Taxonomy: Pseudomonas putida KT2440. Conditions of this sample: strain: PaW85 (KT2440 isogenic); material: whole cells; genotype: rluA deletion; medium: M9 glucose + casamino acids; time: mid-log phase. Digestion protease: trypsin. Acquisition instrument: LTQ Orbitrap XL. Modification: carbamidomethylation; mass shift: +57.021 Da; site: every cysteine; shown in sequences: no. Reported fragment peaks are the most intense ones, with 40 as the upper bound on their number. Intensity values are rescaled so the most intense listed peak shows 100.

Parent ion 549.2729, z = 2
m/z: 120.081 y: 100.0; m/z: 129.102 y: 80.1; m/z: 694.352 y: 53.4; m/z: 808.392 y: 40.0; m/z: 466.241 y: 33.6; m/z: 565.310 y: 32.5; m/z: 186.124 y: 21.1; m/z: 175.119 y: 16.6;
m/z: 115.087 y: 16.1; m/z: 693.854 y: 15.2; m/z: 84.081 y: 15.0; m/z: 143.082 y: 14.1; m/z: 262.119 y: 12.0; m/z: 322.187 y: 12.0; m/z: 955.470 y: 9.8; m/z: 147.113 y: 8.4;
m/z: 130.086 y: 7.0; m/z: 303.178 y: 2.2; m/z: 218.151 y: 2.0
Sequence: AAFNEVYQR [secure]
Modified residues: none
Molecular formula: C49H72N14O15
Calculated mass: 1096.5302 Da
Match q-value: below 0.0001
Organism: Pseudomonas putida
Precursor neutral mass: 1096.531 Da
Order not fixed by the main ion series: none
Fragment annotation:
m/z: 120.081 y: 100.0 ann: immonium F; m/z: 129.102 y: 80.1 ann: unknown; m/z: 694.352 y: 53.4 ann: y5; m/z: 808.392 y: 40.0 ann: y6; m/z: 466.241 y: 33.6 ann: y3; m/z: 565.310 y: 32.5 ann: y4; m/z: 186.124 y: 21.1 ann: unknown; m/z: 175.119 y: 16.6 ann: y1;
m/z: 115.087 y: 16.1 ann: a2; m/z: 693.854 y: 15.2 ann: unknown; m/z: 84.081 y: 15.0 ann: unknown; m/z: 143.082 y: 14.1 ann: b2; m/z: 262.119 y: 12.0 ann: internal-FN; m/z: 322.187 y: 12.0 ann: unknown; m/z: 955.470 y: 9.8 ann: y7; m/z: 147.113 y: 8.4 ann: unknown;
m/z: 130.086 y: 7.0 ann: unknown; m/z: 303.178 y: 2.2 ann: y2; m/z: 218.151 y: 2.0 ann: unknown